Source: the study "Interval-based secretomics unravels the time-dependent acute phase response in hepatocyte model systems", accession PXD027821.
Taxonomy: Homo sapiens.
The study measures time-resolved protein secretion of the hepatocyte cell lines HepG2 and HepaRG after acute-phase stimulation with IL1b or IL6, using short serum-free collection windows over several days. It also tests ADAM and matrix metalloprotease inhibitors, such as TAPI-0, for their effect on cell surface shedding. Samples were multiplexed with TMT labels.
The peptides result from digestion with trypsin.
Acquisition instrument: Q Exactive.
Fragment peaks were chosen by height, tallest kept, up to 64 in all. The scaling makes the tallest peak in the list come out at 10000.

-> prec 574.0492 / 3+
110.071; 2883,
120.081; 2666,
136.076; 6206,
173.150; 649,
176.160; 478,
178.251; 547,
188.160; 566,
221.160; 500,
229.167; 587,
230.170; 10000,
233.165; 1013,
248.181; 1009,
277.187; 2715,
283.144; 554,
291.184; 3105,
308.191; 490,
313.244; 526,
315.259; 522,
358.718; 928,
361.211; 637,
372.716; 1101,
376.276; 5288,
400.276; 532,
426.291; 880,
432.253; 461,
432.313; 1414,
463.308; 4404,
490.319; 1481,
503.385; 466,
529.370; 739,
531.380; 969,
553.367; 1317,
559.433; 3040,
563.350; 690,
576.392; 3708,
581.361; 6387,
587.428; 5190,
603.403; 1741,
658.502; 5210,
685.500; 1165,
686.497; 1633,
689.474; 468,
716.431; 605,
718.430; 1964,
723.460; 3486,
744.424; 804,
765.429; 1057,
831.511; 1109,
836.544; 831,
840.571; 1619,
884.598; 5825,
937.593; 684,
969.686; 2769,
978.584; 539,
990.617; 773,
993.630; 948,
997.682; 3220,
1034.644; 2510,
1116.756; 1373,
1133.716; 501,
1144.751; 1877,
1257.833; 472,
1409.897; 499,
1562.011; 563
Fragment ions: 376.276 (y1); 463.308 (y2); 576.392 (y3); 723.460 (y4); 836.544 (y5); 937.593 (y6); 1034.644 (y7); 1133.716 (y8); 587.428 (b1); 686.497 (b2); 884.598 (b4); 997.682 (b5); 1144.751 (b6); 1257.833 (b7); 559.433 (a1); 658.502 (a2); 969.686 (a5); 1116.756 (a6); 120.081 (immonium F); 230.170 (intact tag)
Proposed sequence: (tmt)-K(tmt)VPTIFLSK(tmt) (high, 99%)
PTMs: a TMT 6/10/11-plex tag on the N-terminus, a TMT 6/10/11-plex tag on K1 and a TMT 6/10/11-plex tag on K9; Calculated mass: 1719.1267 Da; Cleavages seen: 8 of 8; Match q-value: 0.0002; From protein: Phosphofurin acidic cluster sorting protein 1 (PACS1, Q6VY07); Residues: 885-893; Species: Homo sapiens; Order not shown by the fragments: none